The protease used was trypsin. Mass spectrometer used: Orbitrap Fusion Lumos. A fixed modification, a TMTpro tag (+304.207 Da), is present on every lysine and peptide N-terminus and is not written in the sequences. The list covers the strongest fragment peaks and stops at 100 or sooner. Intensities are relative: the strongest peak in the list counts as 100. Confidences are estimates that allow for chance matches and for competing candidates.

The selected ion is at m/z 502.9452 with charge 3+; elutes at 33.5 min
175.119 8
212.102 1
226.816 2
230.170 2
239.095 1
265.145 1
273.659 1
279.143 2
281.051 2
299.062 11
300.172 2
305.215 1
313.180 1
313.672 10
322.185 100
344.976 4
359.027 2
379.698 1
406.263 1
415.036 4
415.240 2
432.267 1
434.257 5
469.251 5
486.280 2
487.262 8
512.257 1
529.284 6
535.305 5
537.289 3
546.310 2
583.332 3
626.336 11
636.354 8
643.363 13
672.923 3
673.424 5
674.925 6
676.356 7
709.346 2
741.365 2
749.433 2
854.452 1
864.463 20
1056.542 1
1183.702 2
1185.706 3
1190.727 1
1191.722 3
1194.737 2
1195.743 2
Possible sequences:
1. ETTLDPNTRR - very high, 99%
PTMs: only the fixed ones
Chemical formula: C56[13C]7H108N18[15N]2O22
Error: +1.0 ppm
Share of listed intensity explained: 72%
Backbone bonds with an ion: 8 of 9
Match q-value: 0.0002
Stretches of unproven order: T8-R9
Peak assignments:
322.19,y5 2+
864.46,b5
643.36,y5
626.34,y5-NH3
313.67,y5-NH3 2+
636.35,b3
175.12,y1
529.28,y4-NH3
469.25,internal PNTR
434.26,b1
535.31,b2
537.29,y9 2+
546.31,y4
741.37,y6-NH3
415.24,y3-NH3
749.43,b4
1056.54,y9-NH3
313.18,y5-H2O 2+
305.22,tag ion
406.26,a1
265.15,y4-NH3 2+
432.27,y3
379.70,y6 2+
854.45,y7-NH3
273.66,y4 2+
212.10,internal PN